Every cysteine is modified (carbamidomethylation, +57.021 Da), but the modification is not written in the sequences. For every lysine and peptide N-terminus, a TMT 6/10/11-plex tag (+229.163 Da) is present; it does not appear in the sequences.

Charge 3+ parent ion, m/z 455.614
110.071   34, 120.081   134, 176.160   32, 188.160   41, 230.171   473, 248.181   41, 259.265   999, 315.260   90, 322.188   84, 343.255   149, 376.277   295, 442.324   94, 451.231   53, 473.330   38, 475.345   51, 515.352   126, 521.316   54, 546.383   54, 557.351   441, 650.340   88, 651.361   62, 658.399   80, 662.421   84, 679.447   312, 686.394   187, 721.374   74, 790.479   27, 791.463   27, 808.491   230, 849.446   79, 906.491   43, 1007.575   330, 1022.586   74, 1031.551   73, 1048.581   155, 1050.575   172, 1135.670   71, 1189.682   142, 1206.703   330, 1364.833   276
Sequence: LVDEFRK [confident, 99%]
Formula: C57[13C]8H107N13[15N]2O16
Share of listed intensity explained: 51%
Bonds covered: 5 of 6
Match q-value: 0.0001
Source protein: Uncharacterized isochorismatase family protein YwoC (ywoC, P94573)
Protein positions: 39-45
Organism: Bacillus subtilis
Measured neutral mass: 1363.820 Da
Annotation:
F immonium 120.081
cleaved tag 230.171
a1 315.260
b1 343.255
y1 376.277
b2 442.324
y2-17 515.352
b3 557.351
a4 658.399
y3-17 662.421
y3 679.447
b4 686.394
y4-18 790.479
y4-17 791.463
y4 808.491
y5-17 906.491
y6 1022.586
prec 1364.833

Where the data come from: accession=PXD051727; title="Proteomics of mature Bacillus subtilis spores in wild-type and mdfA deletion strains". The material is from Bacillus subtilis PY79. Sample conditions: strain: PY79; material: mature spores; extract: high pH reversed-phase peptide fraction; fraction: 5. Peptides were produced with trypsin as the protease. The experiment used Orbitrap Fusion as its mass spectrometer.